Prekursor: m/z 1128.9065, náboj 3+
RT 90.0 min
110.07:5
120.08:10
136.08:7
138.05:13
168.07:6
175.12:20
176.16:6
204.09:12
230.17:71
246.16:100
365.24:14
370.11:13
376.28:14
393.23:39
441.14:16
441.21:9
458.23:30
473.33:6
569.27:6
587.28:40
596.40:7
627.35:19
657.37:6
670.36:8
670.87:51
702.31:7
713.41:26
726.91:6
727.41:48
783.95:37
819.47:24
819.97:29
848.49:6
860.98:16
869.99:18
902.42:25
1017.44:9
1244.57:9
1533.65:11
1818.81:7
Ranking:
* [TMT6plex]-YPNK[TMT6plex]YESIIATLC[Carbamidomethyl]ENLDSLDEPDAR	99%
Chemical formula: C142[13C]8H236N34[15N]2O50S | Calculated monoisotopic mass: 3383.6961 Da | Precursor error: +0.5 ppm | Intensity explained: 80% | Organism: Oreochromis niloticus | Residues the ladder does not order: P2-E6, C13-E14, N15-L16, S18-L19, P22-D23
Fragment annotation: 246.16 -> y2, 230.17 -> cleaved tag, 670.87 -> b7(2+), 727.41 -> b8(2+), 587.28 -> y5, 393.23 -> b1, 783.95 -> b9(2+), 458.23 -> y4, 819.97 -> b10(2+) M+1, 902.42 -> y8, 819.47 -> b10(2+), 175.12 -> y1, 627.35 -> b6(2+), 869.99 -> b11(2+), 860.98 -> b11-H2O(2+), 365.24 -> a1, 1533.65 -> y13, 1017.44 -> y9, 441.21 -> y4-NH3, 1244.57 -> y11, 1818.81 -> y16, 136.08 -> imm. Y, 702.31 -> y6, 569.27 -> y5-H2O

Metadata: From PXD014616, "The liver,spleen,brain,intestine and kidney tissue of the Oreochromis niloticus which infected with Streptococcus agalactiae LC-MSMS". The sample originates from Oreochromis niloticus niloticus. Sample details: fraction: 10. The protein sample was treated with trypsin for digestion. The fragmentation method was HCD, and the measurements were made on Q Exactive.